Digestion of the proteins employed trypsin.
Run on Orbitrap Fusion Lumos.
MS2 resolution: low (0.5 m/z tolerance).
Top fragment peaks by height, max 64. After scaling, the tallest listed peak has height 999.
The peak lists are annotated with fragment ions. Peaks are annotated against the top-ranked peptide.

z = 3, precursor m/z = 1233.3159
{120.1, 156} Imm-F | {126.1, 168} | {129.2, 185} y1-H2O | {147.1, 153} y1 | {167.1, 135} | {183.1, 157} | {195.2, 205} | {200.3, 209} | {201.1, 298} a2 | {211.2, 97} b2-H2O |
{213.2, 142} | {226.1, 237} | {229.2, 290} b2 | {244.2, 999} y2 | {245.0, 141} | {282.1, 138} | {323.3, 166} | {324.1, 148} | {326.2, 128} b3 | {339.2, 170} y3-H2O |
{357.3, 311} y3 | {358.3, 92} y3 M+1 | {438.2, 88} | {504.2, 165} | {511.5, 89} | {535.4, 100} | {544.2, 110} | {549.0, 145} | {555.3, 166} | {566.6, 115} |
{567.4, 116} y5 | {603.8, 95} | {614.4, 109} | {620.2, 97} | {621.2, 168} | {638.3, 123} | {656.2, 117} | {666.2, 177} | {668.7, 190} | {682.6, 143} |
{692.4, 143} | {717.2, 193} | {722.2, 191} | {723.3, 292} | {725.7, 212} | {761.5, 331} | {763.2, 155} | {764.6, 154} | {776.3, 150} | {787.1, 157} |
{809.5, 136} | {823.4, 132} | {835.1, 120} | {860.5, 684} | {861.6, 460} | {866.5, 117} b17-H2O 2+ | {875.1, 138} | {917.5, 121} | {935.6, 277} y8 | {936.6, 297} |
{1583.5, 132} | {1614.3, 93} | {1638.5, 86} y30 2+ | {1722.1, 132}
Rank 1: EVPPPPKETLPDSGFSANIEDINEADLVRPLLPK 90%
Modifications: none | Chemical formula: C166H265N41O54 | Calculated mass: 3696.9251 Da | Mass error: +0.2 ppm | Matched intensity: 29% | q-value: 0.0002